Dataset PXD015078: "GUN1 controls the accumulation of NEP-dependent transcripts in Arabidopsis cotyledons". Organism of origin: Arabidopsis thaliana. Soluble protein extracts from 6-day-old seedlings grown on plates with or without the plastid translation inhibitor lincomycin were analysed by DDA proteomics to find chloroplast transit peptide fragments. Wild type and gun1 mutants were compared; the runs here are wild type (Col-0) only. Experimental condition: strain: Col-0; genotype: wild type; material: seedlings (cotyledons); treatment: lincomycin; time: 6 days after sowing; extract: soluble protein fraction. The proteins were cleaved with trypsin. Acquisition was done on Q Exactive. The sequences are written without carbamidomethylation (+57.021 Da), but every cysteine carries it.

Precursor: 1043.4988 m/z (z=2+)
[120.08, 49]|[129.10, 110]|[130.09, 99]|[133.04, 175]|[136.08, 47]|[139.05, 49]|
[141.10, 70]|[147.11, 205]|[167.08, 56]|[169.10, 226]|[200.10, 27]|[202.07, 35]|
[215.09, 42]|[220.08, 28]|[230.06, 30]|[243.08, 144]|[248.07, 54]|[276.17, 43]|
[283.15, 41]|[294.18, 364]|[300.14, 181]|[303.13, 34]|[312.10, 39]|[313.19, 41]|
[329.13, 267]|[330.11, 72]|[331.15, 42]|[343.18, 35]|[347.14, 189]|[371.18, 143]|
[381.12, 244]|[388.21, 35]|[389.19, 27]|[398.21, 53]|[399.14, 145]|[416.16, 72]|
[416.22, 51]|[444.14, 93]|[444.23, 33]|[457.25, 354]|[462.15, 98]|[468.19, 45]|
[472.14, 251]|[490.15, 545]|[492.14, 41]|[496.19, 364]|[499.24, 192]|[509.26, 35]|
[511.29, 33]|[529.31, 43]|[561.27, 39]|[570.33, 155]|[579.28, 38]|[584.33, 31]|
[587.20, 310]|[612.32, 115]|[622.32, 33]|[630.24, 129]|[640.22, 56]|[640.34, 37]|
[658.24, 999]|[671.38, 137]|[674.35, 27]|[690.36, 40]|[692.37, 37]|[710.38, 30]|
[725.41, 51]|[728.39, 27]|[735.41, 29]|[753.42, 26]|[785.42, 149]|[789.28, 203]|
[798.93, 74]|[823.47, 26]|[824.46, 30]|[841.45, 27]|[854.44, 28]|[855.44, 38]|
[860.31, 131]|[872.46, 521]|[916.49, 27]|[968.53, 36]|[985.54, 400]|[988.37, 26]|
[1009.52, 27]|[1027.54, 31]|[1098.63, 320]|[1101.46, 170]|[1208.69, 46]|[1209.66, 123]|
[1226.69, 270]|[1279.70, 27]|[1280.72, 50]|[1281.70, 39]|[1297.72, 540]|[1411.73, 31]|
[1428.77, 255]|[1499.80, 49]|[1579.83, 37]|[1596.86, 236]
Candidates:
- [Gln->pyro-Glu]-QMSCPAMAQLLSNTLYFK, very high, 99%
Modified residues: cyclisation to pyroglutamate on the N-terminus
Elemental formula: C92H144N22O27S3
Monoisotopic mass: 2084.9733 Da
Precursor mass error: +4.7 ppm
Matched intensity: 80%
Bonds covered: 16 of 17
Fragment annotation:
120.08  imm(F)
129.10  y1-H2O
130.09  y1-NH3
133.04  imm(C(cam))
136.08  imm(Y)
141.10  internal PA-CO
147.11  y1
169.10  internal PA
200.10  internal AQ
215.09  a2
220.08  internal SC-CO
230.06  internal SC-H2O
243.08  b2
248.07  internal SC
276.17  y2-H2O
294.18  y2
300.14  internal PAM
303.13  internal SNT
312.10  b3-H2O
313.19  internal AQL
329.13  internal CPA
330.11  b3
371.18  internal PAMA
416.16  internal SCPA
416.22  internal LSNT
444.23  internal MAQL
457.25  y3
462.15  a4
472.14  b4-H2O
490.15  b4
499.24  internal PAMAQ
570.33  y4
587.20  b5
612.32  internal PAMAQL
630.24  a6
640.22  b6-H2O
658.24  b6
671.38  y5
785.42  y6
789.28  b7
798.93  y14^2
854.44  y7-H2O
855.44  y7-NH3
860.31  b8
872.46  y7
985.54  y8
988.37  b9
1098.63  y9
1101.46  b10
1208.69  y10-H2O
1209.66  y10-NH3
1226.69  y10
1279.70  y11-H2O
1297.72  y11
1411.73  y12-NH3
1428.77  y12
1499.80  y13
1579.83  y14-NH3
1596.86  y14